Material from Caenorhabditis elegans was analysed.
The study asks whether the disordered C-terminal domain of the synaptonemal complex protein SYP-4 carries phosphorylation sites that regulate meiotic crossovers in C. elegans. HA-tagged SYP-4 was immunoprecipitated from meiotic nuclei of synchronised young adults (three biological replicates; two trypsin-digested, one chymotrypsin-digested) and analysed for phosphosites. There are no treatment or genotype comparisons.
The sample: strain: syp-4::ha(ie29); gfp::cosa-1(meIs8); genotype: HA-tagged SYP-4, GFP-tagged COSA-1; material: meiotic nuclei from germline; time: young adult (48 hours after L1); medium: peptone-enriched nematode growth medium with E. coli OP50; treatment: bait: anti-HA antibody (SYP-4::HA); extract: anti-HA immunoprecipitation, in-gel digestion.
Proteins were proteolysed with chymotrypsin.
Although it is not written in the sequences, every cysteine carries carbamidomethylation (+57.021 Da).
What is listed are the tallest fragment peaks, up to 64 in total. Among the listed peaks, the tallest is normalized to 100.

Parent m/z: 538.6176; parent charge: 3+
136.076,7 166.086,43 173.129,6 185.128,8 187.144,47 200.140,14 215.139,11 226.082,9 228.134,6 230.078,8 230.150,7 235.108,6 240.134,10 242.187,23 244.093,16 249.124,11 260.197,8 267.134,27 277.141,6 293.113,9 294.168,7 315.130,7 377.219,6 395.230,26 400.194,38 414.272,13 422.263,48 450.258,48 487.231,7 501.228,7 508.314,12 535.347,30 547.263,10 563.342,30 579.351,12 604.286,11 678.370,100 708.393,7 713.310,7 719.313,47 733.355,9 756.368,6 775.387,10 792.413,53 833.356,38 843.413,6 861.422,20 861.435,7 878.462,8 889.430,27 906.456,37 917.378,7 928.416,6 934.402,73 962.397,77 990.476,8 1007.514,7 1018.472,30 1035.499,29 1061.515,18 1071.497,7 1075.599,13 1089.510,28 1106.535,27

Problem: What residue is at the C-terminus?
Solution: Phenylalanine, F.

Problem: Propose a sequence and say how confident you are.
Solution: HRGVLDNNEALKTF
Assignment confidence: 99%
Not ruled out: none found

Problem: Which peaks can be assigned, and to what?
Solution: 166.09 (y1); 185.13 (internal-AL); 226.08 (internal-NE-H2O); 230.08 (internal-DN); 230.15 (internal-KT); 242.19 (internal-LK); 244.09 (internal-NE); 249.12 (y2-H2O); 267.13 (y2); 277.14 (b2-NH3); 294.17 (b2); 315.13 (internal-NEA); 377.22 (y3-H2O); 395.23 (y3); 414.27 (internal-ALKT); 422.26 (a4); 450.26 (b4); 508.31 (y4); 535.35 (a5); 563.34 (b5); 579.35 (y5); 678.37 (b6); 708.39 (y6); 775.39 (b7-NH3); 792.41 (b7); 878.46 (a8); 889.43 (b8-NH3); 906.46 (b8); 1018.47 (b9-NH3); 1035.50 (b9); 1089.51 (b10-NH3); 1106.54 (b10)

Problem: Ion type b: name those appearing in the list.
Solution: b2, b4, b5, b6, b7, b8, b9 and b10.